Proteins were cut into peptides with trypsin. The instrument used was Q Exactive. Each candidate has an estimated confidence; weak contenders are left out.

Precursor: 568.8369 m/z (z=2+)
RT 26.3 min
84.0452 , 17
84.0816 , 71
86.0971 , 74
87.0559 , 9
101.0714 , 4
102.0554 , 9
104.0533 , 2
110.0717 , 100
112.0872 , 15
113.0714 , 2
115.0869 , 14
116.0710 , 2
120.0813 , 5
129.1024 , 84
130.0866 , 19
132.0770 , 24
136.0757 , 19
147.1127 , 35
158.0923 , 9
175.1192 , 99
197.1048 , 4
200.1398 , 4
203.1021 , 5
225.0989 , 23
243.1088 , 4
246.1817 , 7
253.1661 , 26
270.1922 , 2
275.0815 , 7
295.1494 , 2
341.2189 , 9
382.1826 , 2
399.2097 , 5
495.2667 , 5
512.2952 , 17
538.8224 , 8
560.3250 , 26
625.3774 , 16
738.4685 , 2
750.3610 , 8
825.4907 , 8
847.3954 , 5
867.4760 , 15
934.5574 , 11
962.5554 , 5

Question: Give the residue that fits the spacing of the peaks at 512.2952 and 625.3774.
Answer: The interval measures 113.0822 and matches leucine or isoleucine (L/I), residue mass 113.0841.

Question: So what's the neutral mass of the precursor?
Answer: By the relation M = (m/z − 1.00728) × 2, M is 1135.659 Da.

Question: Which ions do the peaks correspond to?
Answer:
y1+	175.12
y3+	399.21
y7+	867.48
b2+	270.19
b4+	512.30
b5+	625.38
b6+	738.47
b7+	825.49
b8+	962.56
y1-NH3+	158.09
y2-NH3+	295.15
y3-NH3+	382.18
b2-NH3+	253.17
b4-NH3+	495.27
a8+	934.56
parent-NH3++	560.33
int. SH-CO	197.10
int. SH	225.10
int. NQ	243.11
Q-NH3 immonium	84.05
L/I immonium	86.10
N immonium	87.06
Q immonium	101.07
H immonium	110.07
R-NH3 immonium	112.09

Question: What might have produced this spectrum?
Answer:
1. LRNQLLSHR (prob. 0.99)

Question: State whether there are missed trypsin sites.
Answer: Yes, 1; the enzyme did not cut after R2.

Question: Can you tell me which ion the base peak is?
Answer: m/z 110.0717 corresponds to H immonium, i.e. the immonium ion of histidine.

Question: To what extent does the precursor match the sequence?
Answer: The calculated value is m/z 568.8360, and the resulting error is +1.6 ppm.